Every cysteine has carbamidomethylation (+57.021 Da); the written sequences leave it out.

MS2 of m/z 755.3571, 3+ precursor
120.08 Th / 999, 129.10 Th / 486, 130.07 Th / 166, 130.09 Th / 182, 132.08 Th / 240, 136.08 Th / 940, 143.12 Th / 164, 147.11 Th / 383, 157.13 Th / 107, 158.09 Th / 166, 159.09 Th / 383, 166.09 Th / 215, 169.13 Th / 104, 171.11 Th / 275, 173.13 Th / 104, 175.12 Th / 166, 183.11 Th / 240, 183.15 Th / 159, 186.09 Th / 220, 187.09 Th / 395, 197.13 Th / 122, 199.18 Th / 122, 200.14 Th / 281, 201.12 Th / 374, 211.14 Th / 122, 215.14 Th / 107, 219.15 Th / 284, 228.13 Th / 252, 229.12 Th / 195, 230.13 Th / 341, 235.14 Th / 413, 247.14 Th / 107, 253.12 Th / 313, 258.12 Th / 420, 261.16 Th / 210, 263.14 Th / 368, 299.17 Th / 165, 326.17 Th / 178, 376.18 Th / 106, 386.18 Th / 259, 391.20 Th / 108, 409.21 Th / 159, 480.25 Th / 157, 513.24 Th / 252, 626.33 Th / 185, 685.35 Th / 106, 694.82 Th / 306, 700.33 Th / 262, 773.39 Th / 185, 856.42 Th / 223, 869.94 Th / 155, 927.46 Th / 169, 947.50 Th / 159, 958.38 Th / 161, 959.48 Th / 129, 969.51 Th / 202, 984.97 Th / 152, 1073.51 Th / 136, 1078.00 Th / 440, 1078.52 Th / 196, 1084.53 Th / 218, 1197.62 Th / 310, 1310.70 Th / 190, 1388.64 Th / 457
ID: AWQVYVEPSMNWFLHDNK (confident, 99%)
Modifications: none
Molecular formula: C106H146N26O28S
Calculated monoisotopic mass: 2263.0521 Da
Precursor error: -1.1 ppm
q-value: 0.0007
Neutral mass: 2263.049 Da
Matched peaks:
120.08 Th / 999 imm(F), 129.10 Th / 486 y1-H2O, 130.07 Th / 166 unassigned, 130.09 Th / 182 y1-NH3, 132.08 Th / 240 unassigned, 136.08 Th / 940 imm(Y), 143.12 Th / 164 unassigned, 147.11 Th / 383 y1, 157.13 Th / 107 unassigned, 158.09 Th / 166 unassigned, 159.09 Th / 383 imm(W), 166.09 Th / 215 unassigned, 169.13 Th / 104 unassigned, 171.11 Th / 275 unassigned, 173.13 Th / 104 unassigned, 175.12 Th / 166 unassigned, 183.11 Th / 240 unassigned, 183.15 Th / 159 unassigned, 186.09 Th / 220 unassigned, 187.09 Th / 395 unassigned, 197.13 Th / 122 unassigned, 199.18 Th / 122 unassigned, 200.14 Th / 281 unassigned, 201.12 Th / 374 unassigned, 211.14 Th / 122 unassigned, 215.14 Th / 107 unassigned, 219.15 Th / 284 unassigned, 228.13 Th / 252 unassigned, 229.12 Th / 195 unassigned, 230.13 Th / 341 a2, 235.14 Th / 413 unassigned, 247.14 Th / 107 unassigned, 253.12 Th / 313 unassigned, 258.12 Th / 420 b2, 261.16 Th / 210 y2, 263.14 Th / 368 unassigned, 299.17 Th / 165 unassigned, 326.17 Th / 178 int. VEP, 376.18 Th / 106 y3, 386.18 Th / 259 b3, 391.20 Th / 108 int. QVY, 409.21 Th / 159 unassigned, 480.25 Th / 157 y7^2, 513.24 Th / 252 y4, 626.33 Th / 185 y5, 685.35 Th / 106 unassigned, 694.82 Th / 306 y11^2, 700.33 Th / 262 unassigned, 773.39 Th / 185 y6, 856.42 Th / 223 unassigned, 869.94 Th / 155 unassigned, 927.46 Th / 169 unassigned, 947.50 Th / 159 unassigned, 958.38 Th / 161 unassigned, 959.48 Th / 129 y7, 969.51 Th / 202 unassigned, 984.97 Th / 152 unassigned, 1073.51 Th / 136 y8, 1078.00 Th / 440 unassigned, 1078.52 Th / 196 unassigned, 1084.53 Th / 218 unassigned, 1197.62 Th / 310 unassigned, 1310.70 Th / 190 unassigned, 1388.64 Th / 457 y11

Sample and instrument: The sample was digested using trypsin. How were the spectra acquired? On Q Exactive HF, using HCD.